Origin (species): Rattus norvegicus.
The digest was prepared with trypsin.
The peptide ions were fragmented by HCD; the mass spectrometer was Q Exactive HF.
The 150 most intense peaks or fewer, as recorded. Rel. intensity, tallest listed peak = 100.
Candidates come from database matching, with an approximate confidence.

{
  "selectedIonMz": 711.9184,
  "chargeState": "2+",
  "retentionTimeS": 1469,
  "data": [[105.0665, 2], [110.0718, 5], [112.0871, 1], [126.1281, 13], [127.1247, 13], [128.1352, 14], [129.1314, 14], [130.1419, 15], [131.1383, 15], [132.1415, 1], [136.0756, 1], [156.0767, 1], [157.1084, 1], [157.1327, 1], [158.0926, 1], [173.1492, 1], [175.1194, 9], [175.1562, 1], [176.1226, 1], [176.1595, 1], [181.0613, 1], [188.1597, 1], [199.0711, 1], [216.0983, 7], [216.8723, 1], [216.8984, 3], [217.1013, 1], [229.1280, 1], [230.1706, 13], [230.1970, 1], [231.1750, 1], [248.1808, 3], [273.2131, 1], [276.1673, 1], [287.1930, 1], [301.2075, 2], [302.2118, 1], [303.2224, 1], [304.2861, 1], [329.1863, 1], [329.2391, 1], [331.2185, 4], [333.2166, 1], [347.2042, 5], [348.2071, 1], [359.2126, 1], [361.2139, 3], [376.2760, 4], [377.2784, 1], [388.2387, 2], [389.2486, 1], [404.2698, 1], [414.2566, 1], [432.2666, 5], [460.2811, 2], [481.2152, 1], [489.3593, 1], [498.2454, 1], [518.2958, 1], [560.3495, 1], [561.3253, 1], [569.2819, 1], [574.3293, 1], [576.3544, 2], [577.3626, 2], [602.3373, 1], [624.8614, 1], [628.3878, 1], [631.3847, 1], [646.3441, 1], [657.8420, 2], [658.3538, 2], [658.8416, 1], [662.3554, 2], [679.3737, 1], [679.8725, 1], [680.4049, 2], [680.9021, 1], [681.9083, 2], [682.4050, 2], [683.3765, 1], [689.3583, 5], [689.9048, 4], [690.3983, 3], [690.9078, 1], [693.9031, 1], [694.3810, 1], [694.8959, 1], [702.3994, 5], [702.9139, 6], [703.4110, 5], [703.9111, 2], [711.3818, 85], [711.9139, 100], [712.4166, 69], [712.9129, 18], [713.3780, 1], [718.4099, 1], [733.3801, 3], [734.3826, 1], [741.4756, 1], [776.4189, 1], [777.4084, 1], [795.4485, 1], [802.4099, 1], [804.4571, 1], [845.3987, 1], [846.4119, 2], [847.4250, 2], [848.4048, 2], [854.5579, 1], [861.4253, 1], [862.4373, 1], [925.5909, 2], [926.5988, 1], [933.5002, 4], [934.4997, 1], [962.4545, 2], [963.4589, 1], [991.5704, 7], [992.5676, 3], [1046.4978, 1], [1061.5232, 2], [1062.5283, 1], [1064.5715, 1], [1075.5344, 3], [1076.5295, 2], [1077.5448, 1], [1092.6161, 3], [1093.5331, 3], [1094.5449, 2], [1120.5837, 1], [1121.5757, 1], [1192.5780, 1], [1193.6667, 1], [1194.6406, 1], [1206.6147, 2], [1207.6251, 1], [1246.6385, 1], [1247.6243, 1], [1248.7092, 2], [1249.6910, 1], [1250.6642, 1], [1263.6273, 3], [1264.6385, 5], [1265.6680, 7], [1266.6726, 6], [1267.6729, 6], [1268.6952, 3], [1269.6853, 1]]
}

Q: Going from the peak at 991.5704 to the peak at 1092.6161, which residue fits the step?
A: The peaks are 101.0457 apart, matching threonine (T) with residue mass 101.0477.

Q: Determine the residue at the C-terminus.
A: Arginine, R.

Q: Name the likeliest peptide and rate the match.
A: [+229.1629]-TTPVLLAHGER 99%

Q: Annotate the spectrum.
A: 110.0718 imm(H), 112.0871 imm(R-NH3), 126.1281 reporter ion, 127.1247 reporter ion, 128.1352 reporter ion, 129.1314 reporter ion, 130.1419 reporter ion, 131.1383 reporter ion, 132.1415 reporter ion isotope, 157.1084 y1-H2O, 158.0926 y1-NH3, 175.1194 y1, 176.1226 y1 isotope, 230.1706 whole tag, 231.1750 whole tag isotope, 303.2224 a1, 331.2185 b1, 404.2698 a2, 414.2566 b2-H2O, 432.2666 b2, 481.2152 y4-NH3, 498.2454 y4, 569.2819 y5, 624.8614 b10++, 628.3878 b4, 702.9139 p-H2O++, 703.4110 p-H2O++ isotope, 703.9111 p-H2O++ 2nd isotope, 711.9139 p++, 712.4166 p++ isotope, 712.9129 p++ 2nd isotope, 741.4756 b5, 795.4485 y7, 854.5579 b6, 925.5909 b7, 926.5988 b7 isotope, 991.5704 y9, 992.5676 y9 isotope, 1092.6161 y10, 1248.7092 b10

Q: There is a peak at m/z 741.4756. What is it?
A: The signal at m/z 741.4756 is annotated b5: the first 5 residues (TTPVL), charge 1+.

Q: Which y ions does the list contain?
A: y1, y4, y5, y7, y9 and y10.

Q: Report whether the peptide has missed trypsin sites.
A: No.

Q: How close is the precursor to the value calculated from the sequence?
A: The calculated m/z is 711.9170, so the error is +2.0 ppm.